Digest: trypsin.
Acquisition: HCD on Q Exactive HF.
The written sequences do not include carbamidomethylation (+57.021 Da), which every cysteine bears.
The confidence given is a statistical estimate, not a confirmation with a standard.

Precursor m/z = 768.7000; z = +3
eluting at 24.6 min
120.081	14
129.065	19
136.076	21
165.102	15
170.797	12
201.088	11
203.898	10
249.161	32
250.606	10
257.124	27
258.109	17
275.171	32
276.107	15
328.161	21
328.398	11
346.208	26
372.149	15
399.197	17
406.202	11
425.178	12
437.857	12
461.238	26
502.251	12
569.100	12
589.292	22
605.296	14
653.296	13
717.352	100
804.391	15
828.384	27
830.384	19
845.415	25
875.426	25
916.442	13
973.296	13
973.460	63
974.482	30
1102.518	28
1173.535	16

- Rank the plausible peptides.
  LYEQAQAAAGQAEGAQGAQDAGAK
Probability correct: 0.99

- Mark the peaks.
  275.171 (y3); 346.208 (y4); 461.238 (y5); 589.292 (y6); 717.352 (y8); 845.415 (y9); 916.442 (y10); 973.460 (y11); 1102.518 (y12); 1173.535 (y13); 406.202 (b3); 605.296 (b5); 804.391 (b7); 875.426 (b8); 828.384 (y9-NH3); 249.161 (a2); 129.065 (int(AG)); 201.088 (int(AE)); 257.124 (int(AGQ)); 258.109 (int(EQ)); 328.161 (int(QAQ)); 372.149 (int(GAQD)); 399.197 (int(QAQA)); 136.076 (imm. Y)

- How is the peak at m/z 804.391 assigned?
  That peak, m/z 804.391, is b7: the first 7 residues (LYEQAQA), charge 1+.

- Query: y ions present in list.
  y3, y4, y5, y6, y8, y9, y10, y11, y12 and y13.

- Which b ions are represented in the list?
  b3, b5, b7 and b8.

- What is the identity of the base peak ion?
  Ion y8 is the peak at m/z 717.352: the last 8 residues (GAQDAGAK), charge 1+.